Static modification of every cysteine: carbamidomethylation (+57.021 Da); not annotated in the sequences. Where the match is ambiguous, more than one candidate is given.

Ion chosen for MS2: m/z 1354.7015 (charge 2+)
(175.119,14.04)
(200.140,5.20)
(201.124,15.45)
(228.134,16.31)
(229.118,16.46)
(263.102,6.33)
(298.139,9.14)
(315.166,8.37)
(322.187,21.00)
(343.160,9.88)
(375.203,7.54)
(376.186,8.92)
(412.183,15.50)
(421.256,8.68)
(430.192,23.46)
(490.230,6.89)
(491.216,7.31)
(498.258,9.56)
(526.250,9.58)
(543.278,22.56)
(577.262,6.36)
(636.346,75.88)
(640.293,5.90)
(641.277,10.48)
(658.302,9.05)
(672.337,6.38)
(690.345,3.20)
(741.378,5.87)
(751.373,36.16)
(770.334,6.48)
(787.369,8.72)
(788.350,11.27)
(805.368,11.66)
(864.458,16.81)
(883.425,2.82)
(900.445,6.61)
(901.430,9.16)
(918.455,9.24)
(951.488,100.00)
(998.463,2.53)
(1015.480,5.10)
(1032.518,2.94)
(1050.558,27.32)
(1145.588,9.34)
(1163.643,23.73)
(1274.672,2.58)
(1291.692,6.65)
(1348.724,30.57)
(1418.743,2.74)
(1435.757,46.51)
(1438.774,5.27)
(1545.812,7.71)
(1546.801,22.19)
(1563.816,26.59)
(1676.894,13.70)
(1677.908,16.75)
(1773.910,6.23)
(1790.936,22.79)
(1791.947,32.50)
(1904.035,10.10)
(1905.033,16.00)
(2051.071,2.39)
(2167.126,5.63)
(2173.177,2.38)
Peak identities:
175.119 → y1
200.140 → internal NL-CO
201.124 → a2
228.134 → internal NL
229.118 → b2
263.102 → internal DF
298.139 → b3-H2O
315.166 → internal LSN
322.187 → y2
343.160 → internal NLD
375.203 → internal FLN
376.186 → internal LDF
412.183 → b4-H2O
421.256 → y3
430.192 → b4
490.230 → internal NLDF
526.250 → b5-NH3
543.278 → b5
636.346 → y5
640.293 → b6-H2O
641.277 → b6-NH3
658.302 → b6
751.373 → y6
787.369 → b7-H2O
788.350 → b7-NH3
805.368 → b7
864.458 → y7
900.445 → b8-H2O
901.430 → b8-NH3
918.455 → b8
951.488 → y8
1015.480 → b9-NH3
1050.558 → y9
1145.588 → b10
1163.643 → y10
1274.672 → y11-NH3
1291.692 → y11
1348.724 → y12
1418.743 → y13-NH3
1435.757 → y13
1545.812 → y14-H2O
1546.801 → y14-NH3
1563.816 → y14
1676.894 → y15
1677.908 → y15 iso1
1773.910 → y16-NH3
1790.936 → y16
1791.947 → y16 iso1
1904.035 → y17
1905.033 → y17 iso1
2051.071 → y18
Plausible peptides:
1) DLSNLDFLNLQSGQLVSLDSQVFR (confidence 99%)
Mods: none
Elemental formula: C119H190N32O40
Theoretical neutral mass: 2707.3817 Da
Explained intensity: 93%
Backbone bonds with an ion: 20 of 23

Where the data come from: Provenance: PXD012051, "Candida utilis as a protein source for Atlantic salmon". The biological source of the sample is Salmo salar. Atlantic salmon were fed a fishmeal control diet or diets with soybean meal and/or Candida utilis yeast to study distal intestine responses and plasma proteome changes. Plasma from four fish per diet (fishmeal, soybean meal, soybean meal plus 200 g/kg C. utilis, fishmeal plus 200 g/kg C. utilis) was sampled after 30 days of feeding and analysed by label-free proteomics. The sample: material: blood plasma. The protein sample was treated with trypsin for digestion. Instrument | Q Exactive.